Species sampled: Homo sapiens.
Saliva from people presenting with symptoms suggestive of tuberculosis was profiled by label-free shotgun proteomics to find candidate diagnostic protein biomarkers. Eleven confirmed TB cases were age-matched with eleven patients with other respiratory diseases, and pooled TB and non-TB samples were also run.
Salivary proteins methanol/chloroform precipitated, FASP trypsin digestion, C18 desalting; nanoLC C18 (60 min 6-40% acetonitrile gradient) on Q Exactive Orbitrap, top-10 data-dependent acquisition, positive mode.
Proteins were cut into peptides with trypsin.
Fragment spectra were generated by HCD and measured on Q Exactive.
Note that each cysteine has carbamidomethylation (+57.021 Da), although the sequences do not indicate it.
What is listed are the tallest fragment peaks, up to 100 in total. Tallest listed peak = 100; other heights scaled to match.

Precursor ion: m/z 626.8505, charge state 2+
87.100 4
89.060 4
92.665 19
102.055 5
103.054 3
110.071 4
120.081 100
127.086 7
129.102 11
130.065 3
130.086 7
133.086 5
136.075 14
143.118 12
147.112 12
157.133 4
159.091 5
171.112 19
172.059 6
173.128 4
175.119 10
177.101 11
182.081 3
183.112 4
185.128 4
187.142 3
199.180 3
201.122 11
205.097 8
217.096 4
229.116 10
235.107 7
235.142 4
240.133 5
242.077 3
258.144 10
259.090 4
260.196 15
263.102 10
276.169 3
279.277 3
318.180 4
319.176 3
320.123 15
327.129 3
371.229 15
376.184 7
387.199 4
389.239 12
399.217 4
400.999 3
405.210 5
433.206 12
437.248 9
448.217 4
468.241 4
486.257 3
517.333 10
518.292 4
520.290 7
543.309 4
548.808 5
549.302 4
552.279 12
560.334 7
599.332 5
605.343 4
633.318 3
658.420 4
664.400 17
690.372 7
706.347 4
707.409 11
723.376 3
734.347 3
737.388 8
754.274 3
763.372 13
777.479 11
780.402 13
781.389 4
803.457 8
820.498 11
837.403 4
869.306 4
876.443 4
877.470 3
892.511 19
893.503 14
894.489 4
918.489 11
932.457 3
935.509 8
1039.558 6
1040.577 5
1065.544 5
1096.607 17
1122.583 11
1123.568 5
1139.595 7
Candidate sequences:
1. LGFDLFK[Carbamyl]ELK - 90%
Chemical formula: C60H93N13O16 | Matched intensity: 43% | Bonds covered: 9 of 9 | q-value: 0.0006 | Residues whose order the peaks leave open: none
Fragment annotation:
imm. E: 102.055
imm. F: 120.081
y1-H2O: 129.102
y1-NH3: 130.086
a2: 143.118
y1: 147.112
b2: 171.112
y2: 260.196
b3: 318.180
int(GFD): 320.123
y3-H2O: 371.229
int(FDL): 376.184
y3: 389.239
a4: 405.210
b4: 433.206
int(FK[Carbamyl]E): 448.217
y4-NH3: 543.309
y4: 560.334
y5-NH3: 690.372
y5: 707.409
y6-NH3: 803.457
y6: 820.498
y7-NH3: 918.489
y7: 935.509
y8-NH3: 1065.544
y9-NH3: 1122.583
y9: 1139.595